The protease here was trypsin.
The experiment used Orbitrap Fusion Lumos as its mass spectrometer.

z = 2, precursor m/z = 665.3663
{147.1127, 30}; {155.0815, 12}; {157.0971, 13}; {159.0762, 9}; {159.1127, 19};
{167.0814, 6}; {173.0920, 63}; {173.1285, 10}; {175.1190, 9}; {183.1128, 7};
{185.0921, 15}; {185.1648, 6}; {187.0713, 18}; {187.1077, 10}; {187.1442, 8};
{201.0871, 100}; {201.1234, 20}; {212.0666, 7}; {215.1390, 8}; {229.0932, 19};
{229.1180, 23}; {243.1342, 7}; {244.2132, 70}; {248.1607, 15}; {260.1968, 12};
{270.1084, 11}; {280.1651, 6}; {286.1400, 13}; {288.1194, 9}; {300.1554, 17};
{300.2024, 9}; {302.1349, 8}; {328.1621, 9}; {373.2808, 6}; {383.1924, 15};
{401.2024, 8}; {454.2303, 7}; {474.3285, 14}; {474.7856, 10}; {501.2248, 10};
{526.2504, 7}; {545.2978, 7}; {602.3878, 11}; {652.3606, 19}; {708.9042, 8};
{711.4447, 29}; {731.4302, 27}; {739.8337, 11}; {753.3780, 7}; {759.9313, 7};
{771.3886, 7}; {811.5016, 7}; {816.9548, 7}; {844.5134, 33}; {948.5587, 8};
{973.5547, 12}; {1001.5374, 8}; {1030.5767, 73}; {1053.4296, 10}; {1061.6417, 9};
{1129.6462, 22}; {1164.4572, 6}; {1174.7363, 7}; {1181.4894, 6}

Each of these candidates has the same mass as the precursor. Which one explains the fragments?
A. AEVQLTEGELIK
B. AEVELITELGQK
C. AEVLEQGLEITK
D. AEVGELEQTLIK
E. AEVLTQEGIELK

D; AEVGELEQTLIK.

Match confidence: 0.99
Ions assigned: 147.1127 (y1), 157.0971 (int(VG)), 159.0762 (int(GE-CO)), 173.0920 (a2), 187.0713 (int(GE)), 187.1442 (int(TL-CO)), 201.0871 (b2), 201.1234 (int(EV-CO)), 215.1390 (int(TL)), 229.1180 (int(EV)), 243.1342 (int(EL)), 260.1968 (y2), 286.1400 (int(EVG)), 300.1554 (b3), 373.2808 (y3), 474.3285 (y4), 602.3878 (y5), 731.4302 (y6), 844.5134 (y7), 973.5547 (y8), 1030.5767 (y9), 1129.6462 (y10)